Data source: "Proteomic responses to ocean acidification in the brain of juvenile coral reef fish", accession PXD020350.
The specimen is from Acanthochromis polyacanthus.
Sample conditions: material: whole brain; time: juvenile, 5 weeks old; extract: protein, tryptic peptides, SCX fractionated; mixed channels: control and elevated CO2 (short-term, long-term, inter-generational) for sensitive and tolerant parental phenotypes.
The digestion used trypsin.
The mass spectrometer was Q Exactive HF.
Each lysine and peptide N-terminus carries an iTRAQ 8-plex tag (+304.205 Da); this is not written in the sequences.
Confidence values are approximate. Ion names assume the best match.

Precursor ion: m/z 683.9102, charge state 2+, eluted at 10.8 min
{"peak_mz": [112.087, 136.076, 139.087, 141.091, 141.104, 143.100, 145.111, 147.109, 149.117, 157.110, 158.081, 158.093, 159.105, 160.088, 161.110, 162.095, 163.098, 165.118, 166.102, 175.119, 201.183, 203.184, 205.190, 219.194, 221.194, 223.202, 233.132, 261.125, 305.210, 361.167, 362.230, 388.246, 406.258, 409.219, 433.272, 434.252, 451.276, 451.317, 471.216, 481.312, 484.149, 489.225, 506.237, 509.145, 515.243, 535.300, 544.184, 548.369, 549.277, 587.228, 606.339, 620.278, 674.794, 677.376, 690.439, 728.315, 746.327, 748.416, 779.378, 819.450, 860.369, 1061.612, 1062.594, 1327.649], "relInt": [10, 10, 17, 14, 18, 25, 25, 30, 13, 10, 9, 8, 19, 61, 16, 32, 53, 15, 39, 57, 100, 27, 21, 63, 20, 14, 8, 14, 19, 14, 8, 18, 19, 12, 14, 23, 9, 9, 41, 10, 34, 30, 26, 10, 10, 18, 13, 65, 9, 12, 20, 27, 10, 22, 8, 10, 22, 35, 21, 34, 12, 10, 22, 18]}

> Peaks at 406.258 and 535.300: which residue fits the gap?
The distance between the peaks is 129.042, which fits the residue mass of glutamate (E), 129.043.

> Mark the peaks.
305.210 cleaved tag
406.258 b_1
451.317 y_1
535.300 b_2
548.369 y_2
606.339 b_3
677.376 b_4
690.439 y_4
748.416 b_5
819.450 b_6

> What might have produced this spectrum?
TEAAAAPK, 0.99